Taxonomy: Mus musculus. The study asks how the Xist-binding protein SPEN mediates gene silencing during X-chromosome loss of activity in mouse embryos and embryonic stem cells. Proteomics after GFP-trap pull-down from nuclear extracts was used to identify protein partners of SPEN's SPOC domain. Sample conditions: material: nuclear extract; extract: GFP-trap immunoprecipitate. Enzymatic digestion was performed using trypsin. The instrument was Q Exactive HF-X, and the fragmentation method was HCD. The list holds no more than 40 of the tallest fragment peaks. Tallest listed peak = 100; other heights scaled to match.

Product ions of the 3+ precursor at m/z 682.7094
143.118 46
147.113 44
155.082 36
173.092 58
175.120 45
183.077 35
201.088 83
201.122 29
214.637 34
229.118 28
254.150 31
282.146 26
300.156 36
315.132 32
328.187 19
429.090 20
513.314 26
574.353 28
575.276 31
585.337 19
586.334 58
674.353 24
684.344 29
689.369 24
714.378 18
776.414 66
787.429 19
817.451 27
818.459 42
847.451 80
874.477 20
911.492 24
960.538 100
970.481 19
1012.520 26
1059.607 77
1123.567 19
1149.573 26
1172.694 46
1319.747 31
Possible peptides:
1. EAVLDAQFLVLASDLGKEK: 99%
Molecular formula: C92H152N22O30
Calculated monoisotopic mass: 2045.1045 Da
Protein: Non-structural maintenance of chromosomes element 4 (Nsmce4a, G3XA30)
Position in protein: 126-144
Order not shown by the fragments: E1-A2, D5-Q7, S13-D14, L15-E18
Annotated peaks: 147.113 is y1; 173.092 is a2; 183.077 is b2-18; 201.088 is b2; 201.122 is internal LD-28; 229.118 is internal LD; 282.146 is b3-18; 300.156 is b3; 315.132 is internal DAQ; 328.187 is internal VLD; 574.353 is y5; 776.414 is y7; 817.451 is y15^2+; 847.451 is y8; 960.538 is y9; 970.481 is b9-17; 1059.607 is y10; 1172.694 is y11; 1319.747 is y12